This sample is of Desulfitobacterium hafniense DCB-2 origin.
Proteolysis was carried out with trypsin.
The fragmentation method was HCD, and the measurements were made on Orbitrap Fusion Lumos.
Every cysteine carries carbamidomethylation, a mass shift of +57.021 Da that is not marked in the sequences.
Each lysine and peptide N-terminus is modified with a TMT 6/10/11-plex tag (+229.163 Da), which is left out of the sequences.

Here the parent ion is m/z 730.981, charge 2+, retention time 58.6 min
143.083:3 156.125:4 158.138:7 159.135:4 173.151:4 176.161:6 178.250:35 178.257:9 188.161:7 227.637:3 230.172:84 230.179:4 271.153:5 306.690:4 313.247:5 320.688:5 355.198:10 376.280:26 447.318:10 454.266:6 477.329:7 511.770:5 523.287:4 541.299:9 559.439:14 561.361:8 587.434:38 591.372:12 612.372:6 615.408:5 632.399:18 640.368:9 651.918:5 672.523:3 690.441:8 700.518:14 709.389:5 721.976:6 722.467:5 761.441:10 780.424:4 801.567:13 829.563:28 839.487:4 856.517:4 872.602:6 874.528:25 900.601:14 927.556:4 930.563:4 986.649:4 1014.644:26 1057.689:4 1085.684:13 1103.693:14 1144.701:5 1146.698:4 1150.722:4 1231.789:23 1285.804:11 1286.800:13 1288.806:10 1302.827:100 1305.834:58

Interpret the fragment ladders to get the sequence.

The uncharged mass of the precursor at m/z 730.981 (2+) is 1459.947 Da.

y series, C-terminal residue first, counted from water plus a proton (19.018):
y1 376.280: +357.262 = K(+229.16)
y2 447.318: +71.038 = A
y3 561.361: +114.043 = N
y4 632.399: +71.038 = A
y5 761.441: +129.042 = E
y6 874.528: +113.087 = L/I
Last y ion to whole peptide (MH+): 586.43 = K(+229.16) with the terminal +229.16

Stepping through the b ions from the N-terminus, beginning from a proton (1.007):
b1 587.434: +586.427 = K(+229.16) with the terminal +229.16
b2 700.518: +113.084 = L/I
b3 829.563: +129.045 = E
b4 900.601: +71.038 = A
b5 1014.644: +114.043 = N
b6 1085.684: +71.040 = A
Last b ion to MH+ minus water: 357.26 = K(+229.16)

The peptide matched here is KLEANAK; its mass is calculated as 1459.933 Da. The steps do not tell L from I, so the letters chosen there are not shown by the ladders.

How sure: 98%
Peak identities: 230.172 (tag ion), 376.280 (y1+), 447.318 (y2+), 559.439 (a1+), 561.361 (y3+), 587.434 (b1+), 632.399 (y4+), 672.523 (a2+), 700.518 (b2+), 721.976 (prec-H2O++), 722.467 (prec-NH3++), 761.441 (y5+), 801.567 (a3+), 829.563 (b3+), 856.517 (y6-H2O+), 872.602 (a4+), 874.528 (y6+), 900.601 (b4+), 986.649 (a5+), 1014.644 (b5+), 1057.689 (a6+), 1085.684 (b6+)